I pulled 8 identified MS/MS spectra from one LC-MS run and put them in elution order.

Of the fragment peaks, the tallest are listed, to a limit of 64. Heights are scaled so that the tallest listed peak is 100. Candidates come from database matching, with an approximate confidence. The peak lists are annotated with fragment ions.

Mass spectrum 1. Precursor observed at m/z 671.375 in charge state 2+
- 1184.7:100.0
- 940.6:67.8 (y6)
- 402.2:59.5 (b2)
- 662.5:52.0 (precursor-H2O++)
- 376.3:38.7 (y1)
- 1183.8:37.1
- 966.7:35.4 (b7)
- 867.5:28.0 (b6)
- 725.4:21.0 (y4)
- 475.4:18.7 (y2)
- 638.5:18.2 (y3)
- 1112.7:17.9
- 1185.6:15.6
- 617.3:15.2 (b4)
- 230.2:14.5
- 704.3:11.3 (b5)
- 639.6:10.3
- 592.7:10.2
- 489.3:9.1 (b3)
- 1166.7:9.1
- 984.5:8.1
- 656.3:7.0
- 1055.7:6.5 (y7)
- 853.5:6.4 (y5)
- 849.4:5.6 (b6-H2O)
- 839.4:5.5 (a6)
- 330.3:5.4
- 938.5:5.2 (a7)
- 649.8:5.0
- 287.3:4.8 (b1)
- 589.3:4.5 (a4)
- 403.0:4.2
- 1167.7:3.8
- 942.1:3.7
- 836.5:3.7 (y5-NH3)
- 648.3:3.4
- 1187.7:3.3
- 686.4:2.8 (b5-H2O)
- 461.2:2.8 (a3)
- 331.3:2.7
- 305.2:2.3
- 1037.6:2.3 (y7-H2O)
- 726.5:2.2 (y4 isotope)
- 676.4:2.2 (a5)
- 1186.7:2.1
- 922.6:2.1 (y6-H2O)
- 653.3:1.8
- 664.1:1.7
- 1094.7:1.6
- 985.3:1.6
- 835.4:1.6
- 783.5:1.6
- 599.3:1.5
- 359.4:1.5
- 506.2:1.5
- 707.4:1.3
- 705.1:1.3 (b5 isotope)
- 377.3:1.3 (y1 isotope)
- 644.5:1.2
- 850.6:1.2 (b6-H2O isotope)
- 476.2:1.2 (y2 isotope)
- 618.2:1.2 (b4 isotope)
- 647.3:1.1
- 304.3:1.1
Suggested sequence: [TMT6plex]-GDSQSYVK[TMT6plex]
Certainty: 99%
Modified residues: a TMT 6/10/11-plex tag on the N-terminus and a TMT 6/10/11-plex tag on K8
Backbone bonds with an ion: 7 of 7
From protein: Bifunctional protein FolD 2 (PAPYR_3253, A0ABQ8USU7)
Organism: Paratrimastix pyriformis
Order taken from the database: none

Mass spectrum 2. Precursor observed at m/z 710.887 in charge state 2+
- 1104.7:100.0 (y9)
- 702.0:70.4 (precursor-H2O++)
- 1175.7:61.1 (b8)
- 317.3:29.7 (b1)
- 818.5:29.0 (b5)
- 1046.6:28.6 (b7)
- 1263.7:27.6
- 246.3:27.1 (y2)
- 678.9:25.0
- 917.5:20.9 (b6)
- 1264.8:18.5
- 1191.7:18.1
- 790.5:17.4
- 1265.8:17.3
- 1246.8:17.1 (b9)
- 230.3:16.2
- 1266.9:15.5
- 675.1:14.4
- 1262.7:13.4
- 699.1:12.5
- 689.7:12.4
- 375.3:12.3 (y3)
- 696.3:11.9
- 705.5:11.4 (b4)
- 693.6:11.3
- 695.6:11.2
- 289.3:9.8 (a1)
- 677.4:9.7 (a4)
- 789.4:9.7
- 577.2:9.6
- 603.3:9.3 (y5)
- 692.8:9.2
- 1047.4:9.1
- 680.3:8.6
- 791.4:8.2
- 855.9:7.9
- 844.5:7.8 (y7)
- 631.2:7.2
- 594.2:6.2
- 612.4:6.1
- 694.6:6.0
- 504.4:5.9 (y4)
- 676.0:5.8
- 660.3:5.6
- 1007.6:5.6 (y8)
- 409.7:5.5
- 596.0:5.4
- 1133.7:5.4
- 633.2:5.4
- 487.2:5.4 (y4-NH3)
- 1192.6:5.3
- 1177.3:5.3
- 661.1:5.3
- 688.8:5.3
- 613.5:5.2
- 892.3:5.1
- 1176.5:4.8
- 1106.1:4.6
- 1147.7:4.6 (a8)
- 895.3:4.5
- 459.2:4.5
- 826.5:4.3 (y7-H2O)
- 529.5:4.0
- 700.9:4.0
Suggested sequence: [TMT6plex]-SPYQLVEEAR
Certainty: 99%
Modified residues: a TMT 6/10/11-plex tag on the N-terminus
Backbone bonds with an ion: 9 of 9
From protein: Calpain catalytic domain-containing protein (PAPYR_2331, A0ABQ8UQ48)
Organism: Paratrimastix pyriformis
Order taken from the database: none

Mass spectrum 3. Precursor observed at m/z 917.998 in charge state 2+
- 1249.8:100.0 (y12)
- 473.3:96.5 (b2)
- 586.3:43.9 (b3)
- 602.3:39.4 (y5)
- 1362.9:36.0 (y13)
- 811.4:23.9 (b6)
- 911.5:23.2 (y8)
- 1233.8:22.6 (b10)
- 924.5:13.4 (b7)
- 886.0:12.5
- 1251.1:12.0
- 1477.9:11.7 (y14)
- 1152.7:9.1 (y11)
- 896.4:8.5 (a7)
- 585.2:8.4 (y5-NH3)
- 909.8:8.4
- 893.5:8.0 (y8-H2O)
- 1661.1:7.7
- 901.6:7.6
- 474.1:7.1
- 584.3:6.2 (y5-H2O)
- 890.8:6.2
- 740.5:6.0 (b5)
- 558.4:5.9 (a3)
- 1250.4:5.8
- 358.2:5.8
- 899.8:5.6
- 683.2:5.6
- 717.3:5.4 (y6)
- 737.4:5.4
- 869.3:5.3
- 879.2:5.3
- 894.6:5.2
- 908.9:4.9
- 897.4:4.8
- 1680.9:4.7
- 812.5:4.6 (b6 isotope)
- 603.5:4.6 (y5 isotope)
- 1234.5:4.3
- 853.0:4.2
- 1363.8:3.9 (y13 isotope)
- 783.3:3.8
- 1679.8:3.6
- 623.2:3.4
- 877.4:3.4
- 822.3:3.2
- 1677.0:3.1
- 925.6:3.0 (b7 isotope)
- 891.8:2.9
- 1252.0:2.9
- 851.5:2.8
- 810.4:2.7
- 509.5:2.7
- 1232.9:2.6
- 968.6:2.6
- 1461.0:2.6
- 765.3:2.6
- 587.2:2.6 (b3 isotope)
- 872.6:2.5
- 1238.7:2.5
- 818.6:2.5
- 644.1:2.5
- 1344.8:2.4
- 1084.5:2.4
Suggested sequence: [TMT6plex]-QDIPGALPPDQVAER
Certainty: 99%
Modified residues: a TMT 6/10/11-plex tag on the N-terminus
Backbone bonds with an ion: 9 of 14
From protein: ADP-ribosylation factor 1 (PAPYR_5603, A0ABQ8UMD0)
Organism: Paratrimastix pyriformis
Order taken from the database: Q11-R15

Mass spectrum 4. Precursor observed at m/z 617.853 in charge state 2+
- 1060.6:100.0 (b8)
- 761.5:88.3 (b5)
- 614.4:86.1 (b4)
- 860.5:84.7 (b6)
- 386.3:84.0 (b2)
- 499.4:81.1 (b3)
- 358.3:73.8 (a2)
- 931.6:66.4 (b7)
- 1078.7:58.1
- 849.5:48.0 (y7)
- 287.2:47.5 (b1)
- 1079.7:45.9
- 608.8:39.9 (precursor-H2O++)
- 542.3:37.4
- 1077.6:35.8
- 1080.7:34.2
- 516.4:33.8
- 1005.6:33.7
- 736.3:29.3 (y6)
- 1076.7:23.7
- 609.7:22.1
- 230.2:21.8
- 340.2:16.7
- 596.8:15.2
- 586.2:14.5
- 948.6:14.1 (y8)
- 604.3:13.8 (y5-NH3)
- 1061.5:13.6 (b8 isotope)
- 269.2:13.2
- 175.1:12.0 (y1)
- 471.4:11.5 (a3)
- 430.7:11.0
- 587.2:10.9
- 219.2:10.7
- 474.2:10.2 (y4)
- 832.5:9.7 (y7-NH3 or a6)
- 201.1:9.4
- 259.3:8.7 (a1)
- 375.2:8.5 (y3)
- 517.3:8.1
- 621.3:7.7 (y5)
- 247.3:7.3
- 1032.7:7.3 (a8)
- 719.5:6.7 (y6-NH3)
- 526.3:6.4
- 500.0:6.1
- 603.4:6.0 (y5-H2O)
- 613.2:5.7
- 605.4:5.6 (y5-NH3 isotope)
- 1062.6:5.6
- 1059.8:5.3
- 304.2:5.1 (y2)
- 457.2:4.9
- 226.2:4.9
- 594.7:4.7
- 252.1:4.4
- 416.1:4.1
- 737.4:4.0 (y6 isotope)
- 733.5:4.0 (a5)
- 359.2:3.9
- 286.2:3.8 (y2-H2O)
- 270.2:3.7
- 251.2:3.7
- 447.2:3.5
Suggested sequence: [TMT6plex]-GVLDFVAER
Certainty: 99%
Modified residues: a TMT 6/10/11-plex tag on the N-terminus
Backbone bonds with an ion: 8 of 8
Order taken from the database: none

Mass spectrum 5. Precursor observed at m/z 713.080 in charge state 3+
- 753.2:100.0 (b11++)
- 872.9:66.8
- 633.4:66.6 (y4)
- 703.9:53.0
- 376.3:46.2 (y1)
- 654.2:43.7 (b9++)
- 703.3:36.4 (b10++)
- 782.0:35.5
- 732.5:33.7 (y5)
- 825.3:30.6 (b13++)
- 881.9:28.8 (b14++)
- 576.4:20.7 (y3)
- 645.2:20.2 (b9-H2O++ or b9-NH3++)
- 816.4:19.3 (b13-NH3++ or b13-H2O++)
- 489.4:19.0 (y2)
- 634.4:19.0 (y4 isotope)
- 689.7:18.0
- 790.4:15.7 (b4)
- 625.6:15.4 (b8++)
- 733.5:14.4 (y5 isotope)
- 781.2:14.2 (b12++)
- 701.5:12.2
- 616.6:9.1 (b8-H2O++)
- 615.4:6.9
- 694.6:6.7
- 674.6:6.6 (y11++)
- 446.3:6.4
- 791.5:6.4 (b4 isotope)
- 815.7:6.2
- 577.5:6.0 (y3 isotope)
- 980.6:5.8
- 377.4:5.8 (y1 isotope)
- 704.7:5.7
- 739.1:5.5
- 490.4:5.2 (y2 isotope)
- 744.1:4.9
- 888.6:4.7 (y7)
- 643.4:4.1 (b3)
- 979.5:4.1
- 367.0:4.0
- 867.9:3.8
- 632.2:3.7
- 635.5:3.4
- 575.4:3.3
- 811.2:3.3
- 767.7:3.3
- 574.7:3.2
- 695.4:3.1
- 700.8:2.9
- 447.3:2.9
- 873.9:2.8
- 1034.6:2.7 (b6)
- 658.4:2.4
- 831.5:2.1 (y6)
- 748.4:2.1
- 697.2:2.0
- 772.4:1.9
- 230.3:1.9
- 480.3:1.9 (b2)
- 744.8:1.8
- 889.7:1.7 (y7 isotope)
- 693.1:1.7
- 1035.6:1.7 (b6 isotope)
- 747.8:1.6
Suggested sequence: [TMT6plex]-HIYFPFNTGVVGSLK[TMT6plex]
Certainty: 99%
Modified residues: a TMT 6/10/11-plex tag on the N-terminus and a TMT 6/10/11-plex tag on K15
Backbone bonds with an ion: 11 of 14
From protein: Band 7/Mec-2 family protein (PAPYR_6791, A0ABQ8UGX3)
Organism: Paratrimastix pyriformis
Order taken from the database: H1-I2, P5-F6, N7-T8

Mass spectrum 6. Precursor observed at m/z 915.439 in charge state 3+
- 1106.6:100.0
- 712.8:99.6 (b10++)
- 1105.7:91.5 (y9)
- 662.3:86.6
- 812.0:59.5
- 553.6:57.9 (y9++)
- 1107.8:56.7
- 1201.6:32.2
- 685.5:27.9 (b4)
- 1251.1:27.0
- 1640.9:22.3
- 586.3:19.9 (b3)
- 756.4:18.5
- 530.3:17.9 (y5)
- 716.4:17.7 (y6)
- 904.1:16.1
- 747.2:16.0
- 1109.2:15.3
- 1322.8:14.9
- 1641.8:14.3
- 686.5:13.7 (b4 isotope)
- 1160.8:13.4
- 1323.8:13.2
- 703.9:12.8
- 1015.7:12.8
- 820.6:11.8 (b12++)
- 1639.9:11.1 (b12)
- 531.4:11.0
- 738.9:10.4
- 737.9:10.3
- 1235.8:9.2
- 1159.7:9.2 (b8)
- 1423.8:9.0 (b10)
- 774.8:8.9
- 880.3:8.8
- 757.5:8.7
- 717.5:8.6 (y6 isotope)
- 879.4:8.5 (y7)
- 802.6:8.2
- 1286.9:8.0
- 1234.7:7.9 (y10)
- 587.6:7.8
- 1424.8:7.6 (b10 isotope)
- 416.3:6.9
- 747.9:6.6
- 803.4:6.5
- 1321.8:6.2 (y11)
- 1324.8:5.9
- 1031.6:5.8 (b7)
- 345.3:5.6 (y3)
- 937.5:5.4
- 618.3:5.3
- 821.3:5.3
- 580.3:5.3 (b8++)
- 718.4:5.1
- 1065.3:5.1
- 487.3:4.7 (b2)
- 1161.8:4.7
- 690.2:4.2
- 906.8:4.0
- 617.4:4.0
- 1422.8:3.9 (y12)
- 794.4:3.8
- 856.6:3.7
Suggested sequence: [TMT6plex]-WAVVAC[Carbamidomethyl]DQYTSEPEYWNAVAR
Certainty: 99%
Modified residues: a TMT 6/10/11-plex tag on the N-terminus and carbamidomethylation on C6
Backbone bonds with an ion: 13 of 20
From protein: Bifunctional protein FolD (PAPYR_7243, A0ABQ8UHG2)
Organism: Paratrimastix pyriformis
Order taken from the database: W1-A2, A5-D7, P13-E14, N17-A18, V19-R21

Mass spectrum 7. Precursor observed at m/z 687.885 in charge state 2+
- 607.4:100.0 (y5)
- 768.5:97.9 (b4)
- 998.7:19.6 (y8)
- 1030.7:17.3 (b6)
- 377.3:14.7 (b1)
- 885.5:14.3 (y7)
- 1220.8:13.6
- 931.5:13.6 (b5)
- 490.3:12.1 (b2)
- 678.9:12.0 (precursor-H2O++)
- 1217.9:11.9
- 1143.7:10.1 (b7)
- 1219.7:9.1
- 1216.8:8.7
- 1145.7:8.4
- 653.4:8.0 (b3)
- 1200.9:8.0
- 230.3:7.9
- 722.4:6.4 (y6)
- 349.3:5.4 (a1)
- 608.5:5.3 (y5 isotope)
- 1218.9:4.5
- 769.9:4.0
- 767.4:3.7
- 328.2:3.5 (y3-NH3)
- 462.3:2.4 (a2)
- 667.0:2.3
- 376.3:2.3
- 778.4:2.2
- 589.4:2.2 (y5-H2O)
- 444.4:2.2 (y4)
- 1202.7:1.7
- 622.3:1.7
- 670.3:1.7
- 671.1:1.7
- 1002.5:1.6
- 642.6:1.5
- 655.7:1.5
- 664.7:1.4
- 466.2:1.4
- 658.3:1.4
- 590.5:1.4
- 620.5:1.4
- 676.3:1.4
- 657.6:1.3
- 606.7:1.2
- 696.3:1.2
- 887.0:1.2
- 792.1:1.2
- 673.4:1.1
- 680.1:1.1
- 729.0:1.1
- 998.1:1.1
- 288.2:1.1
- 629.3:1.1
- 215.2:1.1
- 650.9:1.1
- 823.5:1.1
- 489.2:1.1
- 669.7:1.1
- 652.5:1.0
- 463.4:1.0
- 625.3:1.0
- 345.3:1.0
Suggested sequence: [TMT6plex]-FLYDYVLGR
Certainty: 99%
Modified residues: a TMT 6/10/11-plex tag on the N-terminus
Backbone bonds with an ion: 7 of 8
From protein: Krr family protein (PAPYR_2613, A0ABQ8UUD5)
Organism: Paratrimastix pyriformis
Order taken from the database: G8-R9

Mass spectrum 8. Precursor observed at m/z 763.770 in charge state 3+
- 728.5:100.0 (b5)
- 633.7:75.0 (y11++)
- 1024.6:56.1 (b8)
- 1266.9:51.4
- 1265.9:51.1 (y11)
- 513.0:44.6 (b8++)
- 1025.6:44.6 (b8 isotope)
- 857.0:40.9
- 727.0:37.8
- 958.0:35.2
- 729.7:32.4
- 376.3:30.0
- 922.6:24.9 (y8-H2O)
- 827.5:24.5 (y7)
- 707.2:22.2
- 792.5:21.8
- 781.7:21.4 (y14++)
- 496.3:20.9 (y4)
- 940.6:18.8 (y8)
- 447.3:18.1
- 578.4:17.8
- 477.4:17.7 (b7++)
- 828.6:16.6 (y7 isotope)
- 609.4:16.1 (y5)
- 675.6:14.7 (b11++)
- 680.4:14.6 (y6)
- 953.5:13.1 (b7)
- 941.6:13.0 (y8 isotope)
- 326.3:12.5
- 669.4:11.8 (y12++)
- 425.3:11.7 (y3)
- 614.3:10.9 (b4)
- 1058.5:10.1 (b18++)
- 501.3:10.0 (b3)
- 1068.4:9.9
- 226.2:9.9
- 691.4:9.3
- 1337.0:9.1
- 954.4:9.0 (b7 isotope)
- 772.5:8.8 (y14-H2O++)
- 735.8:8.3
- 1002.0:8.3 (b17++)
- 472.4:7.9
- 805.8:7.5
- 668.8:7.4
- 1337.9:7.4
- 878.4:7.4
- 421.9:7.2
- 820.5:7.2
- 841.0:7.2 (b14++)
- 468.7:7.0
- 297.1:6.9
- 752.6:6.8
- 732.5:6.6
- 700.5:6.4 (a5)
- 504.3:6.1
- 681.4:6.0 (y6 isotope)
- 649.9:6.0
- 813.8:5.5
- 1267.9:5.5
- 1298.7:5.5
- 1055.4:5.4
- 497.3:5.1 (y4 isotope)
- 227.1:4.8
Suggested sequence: [TMT6plex]-AAEINPQAPEVLFALAHLR
Certainty: 99%
Modified residues: a TMT 6/10/11-plex tag on the N-terminus
Backbone bonds with an ion: 13 of 18
From protein: Tetratricopeptide TPR1 (PAPYR_3077, A0ABQ8UQU7)
Organism: Paratrimastix pyriformis
Order taken from the database: A1-E3, P6-Q7, P9-V11

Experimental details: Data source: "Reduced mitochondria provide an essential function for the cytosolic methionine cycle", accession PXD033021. Sample from Paratrimastix pyriformis. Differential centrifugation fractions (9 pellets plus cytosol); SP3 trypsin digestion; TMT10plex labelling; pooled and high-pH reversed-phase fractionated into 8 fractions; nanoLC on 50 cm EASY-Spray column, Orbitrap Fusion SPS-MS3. The sample: material: cells; tmt channels: differential centrifugation subcellular fractions (LOPIT). Peptides were produced with trypsin as the protease. MS2 spectra: CID, acquired on Orbitrap Fusion. Fragment m/z values are accurate only to about 0.5.